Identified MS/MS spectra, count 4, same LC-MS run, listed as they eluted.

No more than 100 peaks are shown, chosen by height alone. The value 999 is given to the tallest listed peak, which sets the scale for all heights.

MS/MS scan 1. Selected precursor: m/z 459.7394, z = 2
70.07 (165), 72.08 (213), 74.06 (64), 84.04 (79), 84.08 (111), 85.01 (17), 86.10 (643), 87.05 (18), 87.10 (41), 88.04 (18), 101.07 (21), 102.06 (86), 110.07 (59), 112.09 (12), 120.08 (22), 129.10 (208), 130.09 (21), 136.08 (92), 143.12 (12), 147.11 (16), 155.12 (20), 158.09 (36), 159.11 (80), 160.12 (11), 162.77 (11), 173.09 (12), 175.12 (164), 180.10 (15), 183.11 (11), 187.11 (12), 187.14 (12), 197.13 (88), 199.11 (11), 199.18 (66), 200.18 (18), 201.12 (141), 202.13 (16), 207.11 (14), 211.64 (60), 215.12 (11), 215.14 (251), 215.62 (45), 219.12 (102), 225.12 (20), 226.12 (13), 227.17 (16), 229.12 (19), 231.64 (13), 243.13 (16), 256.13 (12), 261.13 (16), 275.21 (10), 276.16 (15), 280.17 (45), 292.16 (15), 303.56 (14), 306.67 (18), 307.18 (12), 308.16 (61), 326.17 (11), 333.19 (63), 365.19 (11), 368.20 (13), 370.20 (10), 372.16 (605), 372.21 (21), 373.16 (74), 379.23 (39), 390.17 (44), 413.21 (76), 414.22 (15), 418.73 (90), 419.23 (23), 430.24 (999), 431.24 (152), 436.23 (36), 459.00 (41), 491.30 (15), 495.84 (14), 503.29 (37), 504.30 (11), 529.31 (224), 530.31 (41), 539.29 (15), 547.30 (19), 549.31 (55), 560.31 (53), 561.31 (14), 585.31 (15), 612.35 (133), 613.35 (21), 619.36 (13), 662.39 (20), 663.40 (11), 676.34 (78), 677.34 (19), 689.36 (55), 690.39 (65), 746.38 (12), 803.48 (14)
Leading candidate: ELM(ox)VPGTR (0.99)
Theoretical neutral mass: 917.4641 Da | Bonds covered: 6 of 7
Marked peaks:
430.24 → y4
86.10 → imm L/I
372.16 → b3-H2O
215.14 → a2
529.31 → y5
72.08 → imm V
70.07 → imm P
175.12 → y1
431.24 → y4 M+1
612.35 → y6-CH4SO
197.13 → int. VP
102.06 → a1
84.04 → imm E-H2O
676.34 → y6
413.21 → y4-NH3
373.16 → b3-H2O M+1
74.06 → imm T
333.19 → y3
215.62 → y4^2+
390.17 → b3
87.10 → imm L/I M+1
530.31 → y5 M+1
158.09 → y1-NH3
613.35 → y6-CH4SO M+1
225.12 → b2-H2O
677.34 → y6 M+1
243.13 → b2
261.13 → int. LM(ox)
414.22 → y4-NH3 M+1
276.16 → y2
207.11 → y4-NH3^2+
256.13 → int. PGT
112.09 → imm R-NH3
326.17 → b3-CH4SO

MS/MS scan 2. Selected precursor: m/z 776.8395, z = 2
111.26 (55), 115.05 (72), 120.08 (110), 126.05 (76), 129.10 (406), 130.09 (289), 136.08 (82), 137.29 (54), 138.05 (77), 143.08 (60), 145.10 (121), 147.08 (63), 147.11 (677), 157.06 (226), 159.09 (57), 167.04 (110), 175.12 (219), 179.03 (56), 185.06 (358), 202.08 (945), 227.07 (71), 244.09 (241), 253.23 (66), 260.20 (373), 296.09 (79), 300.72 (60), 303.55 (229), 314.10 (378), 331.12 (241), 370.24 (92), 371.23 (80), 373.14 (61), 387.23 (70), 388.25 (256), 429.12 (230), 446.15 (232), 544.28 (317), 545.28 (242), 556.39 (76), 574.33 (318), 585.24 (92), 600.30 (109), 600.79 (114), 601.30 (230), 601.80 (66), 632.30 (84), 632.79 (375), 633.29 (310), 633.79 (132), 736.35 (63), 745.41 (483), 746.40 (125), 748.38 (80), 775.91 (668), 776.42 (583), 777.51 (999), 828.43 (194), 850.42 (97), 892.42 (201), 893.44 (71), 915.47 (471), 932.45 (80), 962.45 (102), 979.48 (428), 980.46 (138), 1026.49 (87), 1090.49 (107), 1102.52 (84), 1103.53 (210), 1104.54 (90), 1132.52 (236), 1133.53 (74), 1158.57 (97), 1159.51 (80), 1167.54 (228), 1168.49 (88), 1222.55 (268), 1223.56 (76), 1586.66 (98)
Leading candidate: SNEDQSM(ox)GNWQIK (0.99)
Theoretical neutral mass: 1551.6624 Da | Bonds covered: 10 of 12
Marked peaks:
202.08 → b2
147.11 → y1
745.41 → y6
915.47 → y8-CH4SO
979.48 → y8
129.10 → y1-H2O
314.10 → b3-NH3
260.20 → y2
185.06 → b2-NH3
574.33 → y4
130.09 → y1-NH3
1222.55 → y10
388.25 → y3
331.12 → b3
244.09 → int. NE
446.15 → b4
429.12 → b4-NH3
892.42 → y7
828.43 → y7-CH4SO
746.40 → y6 M+1
1090.49 → y9-NH3
962.45 → y8-NH3
370.24 → y3-H2O
371.23 → y3-NH3
1223.56 → y10 M+1
159.09 → imm W

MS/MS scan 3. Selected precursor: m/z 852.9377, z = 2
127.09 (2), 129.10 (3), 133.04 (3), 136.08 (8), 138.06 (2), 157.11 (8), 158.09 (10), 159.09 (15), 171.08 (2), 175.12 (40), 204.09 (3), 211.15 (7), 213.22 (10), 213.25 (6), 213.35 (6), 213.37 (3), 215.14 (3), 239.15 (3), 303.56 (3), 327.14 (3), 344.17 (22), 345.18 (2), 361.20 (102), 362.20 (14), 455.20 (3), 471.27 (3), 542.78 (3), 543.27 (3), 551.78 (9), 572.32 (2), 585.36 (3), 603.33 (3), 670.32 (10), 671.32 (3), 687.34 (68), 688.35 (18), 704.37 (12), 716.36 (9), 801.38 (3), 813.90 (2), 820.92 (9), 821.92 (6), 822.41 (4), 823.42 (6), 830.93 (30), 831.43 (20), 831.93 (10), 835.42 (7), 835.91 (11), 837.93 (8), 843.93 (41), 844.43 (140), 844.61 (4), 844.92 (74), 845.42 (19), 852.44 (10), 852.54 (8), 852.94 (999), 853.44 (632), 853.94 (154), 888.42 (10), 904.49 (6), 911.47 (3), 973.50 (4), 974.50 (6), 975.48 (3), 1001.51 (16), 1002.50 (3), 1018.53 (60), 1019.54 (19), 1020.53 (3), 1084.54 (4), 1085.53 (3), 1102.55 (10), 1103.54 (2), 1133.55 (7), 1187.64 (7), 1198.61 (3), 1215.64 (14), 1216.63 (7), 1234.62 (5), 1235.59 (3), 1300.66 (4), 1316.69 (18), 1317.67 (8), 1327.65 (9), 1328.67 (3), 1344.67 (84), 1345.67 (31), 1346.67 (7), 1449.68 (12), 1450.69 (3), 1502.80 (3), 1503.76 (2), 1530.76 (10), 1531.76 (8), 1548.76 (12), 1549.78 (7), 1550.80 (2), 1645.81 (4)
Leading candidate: RVSQTDNSITLEWR (0.99)
Theoretical neutral mass: 1703.8591 Da | Bonds covered: 12 of 13
Marked peaks:
852.94 → parent^2+
853.44 → parent^2+ M+1
853.94 → parent^2+ M+2
844.43 → parent-NH3^2+
361.20 → y2
1344.67 → b12
844.92 → parent-NH3^2+ M+1
687.34 → b6
1018.53 → y8
843.93 → parent-H2O^2+
175.12 → y1
1345.67 → b12 M+1
344.17 → y2-NH3
845.42 → parent-NH3^2+ M+2
1019.54 → y8 M+1
1316.69 → a12
688.35 → b6 M+1
1001.51 → b9
159.09 → imm W
1215.64 → b11
362.20 → y2 M+1
1548.76 → y13
1449.68 → y12
704.37 → y5
670.32 → b6-NH3
158.09 → y1-NH3
1102.55 → b10
1530.76 → b13
888.42 → b8
551.78 → b10^2+
1327.65 → b12-NH3
1531.76 → b13 M+1
157.11 → y1-H2O
1346.67 → b12 M+2
1133.55 → y9
1187.64 → a11
904.49 → y7
1234.62 → y10
1084.54 → b10-H2O
973.50 → a9
1450.69 → y12 M+1
542.78 → b10-H2O^2+
801.38 → b7
215.14 → int. IT
239.15 → b2-NH3
1085.53 → b10-H2O M+1
471.27 → b4
603.33 → y4
671.32 → b6-NH3 M+1
1198.61 → b11-NH3
1328.67 → b12-NH3 M+1
572.32 → b5
345.18 → y2-NH3 M+1
1103.54 → b10 M+1

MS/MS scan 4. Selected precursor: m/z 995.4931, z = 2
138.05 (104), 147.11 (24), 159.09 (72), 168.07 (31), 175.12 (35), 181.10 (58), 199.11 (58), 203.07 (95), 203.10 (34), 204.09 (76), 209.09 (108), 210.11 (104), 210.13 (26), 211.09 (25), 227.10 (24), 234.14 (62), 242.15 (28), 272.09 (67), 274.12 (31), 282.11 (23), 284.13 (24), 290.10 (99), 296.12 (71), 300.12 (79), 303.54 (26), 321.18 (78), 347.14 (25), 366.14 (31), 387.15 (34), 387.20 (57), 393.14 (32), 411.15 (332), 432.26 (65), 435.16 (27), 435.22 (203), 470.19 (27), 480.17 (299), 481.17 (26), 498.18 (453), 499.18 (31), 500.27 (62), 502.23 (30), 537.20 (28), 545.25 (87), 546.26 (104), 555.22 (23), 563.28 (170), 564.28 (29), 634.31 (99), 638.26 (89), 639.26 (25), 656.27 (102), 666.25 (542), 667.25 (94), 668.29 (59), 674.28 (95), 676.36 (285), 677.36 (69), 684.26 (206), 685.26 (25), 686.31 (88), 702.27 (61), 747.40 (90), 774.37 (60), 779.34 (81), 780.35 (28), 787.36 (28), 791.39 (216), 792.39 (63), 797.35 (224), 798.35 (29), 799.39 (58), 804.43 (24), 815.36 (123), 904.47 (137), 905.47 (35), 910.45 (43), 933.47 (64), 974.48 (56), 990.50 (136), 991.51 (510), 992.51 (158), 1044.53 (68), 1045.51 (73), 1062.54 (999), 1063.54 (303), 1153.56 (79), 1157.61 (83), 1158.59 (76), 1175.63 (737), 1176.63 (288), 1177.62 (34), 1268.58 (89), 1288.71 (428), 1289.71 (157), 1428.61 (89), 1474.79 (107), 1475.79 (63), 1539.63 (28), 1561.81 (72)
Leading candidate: EPSDSWLIASLDLQNSSK (0.99)
Theoretical neutral mass: 1988.9691 Da | Bonds covered: 15 of 17
Marked peaks:
1062.54 → y10
1175.63 → y11
991.51 → y9
498.18 → b5-H2O
1288.71 → y12
411.15 → b4-H2O
1063.54 → y10 M+1
1176.63 → y11 M+1
676.36 → y6
797.35 → b7-H2O
791.39 → y7
684.26 → b6-H2O
435.22 → y4
563.28 → y5
992.51 → y9 M+1
1289.71 → y12 M+1
904.47 → y8
815.36 → b7
209.09 → b2-H2O
1474.79 → y13
546.26 → y5-NH3
290.10 → int. SDS
674.28 → a6
203.07 → int. SD
686.31 → int. PSDSWL
1157.61 → y11-H2O
300.12 → int. PSD
321.18 → y3
1158.59 → y11-NH3
1045.51 → y10-NH3
1561.81 → y14
159.09 → imm W
296.12 → b3-H2O
1044.53 → y10-H2O
272.09 → int. SDS-H2O
1475.79 → y13 M+1
792.39 → y7 M+1
234.14 → y2
702.27 → b6
774.37 → y7-NH3
199.11 → a2
974.48 → y9-NH3
910.45 → b8-H2O
905.47 → y8 M+1
274.12 → int. SW
499.18 → b5-H2O M+1
502.23 → int. DSWL
798.35 → b7-H2O M+1
242.15 → int. LQ
787.36 → a7
685.26 → b6-H2O M+1
227.10 → b2
147.11 → y1
282.11 → int. PSD-H2O

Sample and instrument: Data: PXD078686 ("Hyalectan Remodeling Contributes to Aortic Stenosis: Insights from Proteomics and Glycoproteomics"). Sample: Homo sapiens. Conditions of this sample: material: aortic valve leaflet; extract: 4 M guanidine hydrochloride extract (core matrisome), deglycosylated. The digest was prepared with trypsin. The fragmentation method was HCD, and the measurements were made on Q Exactive HF.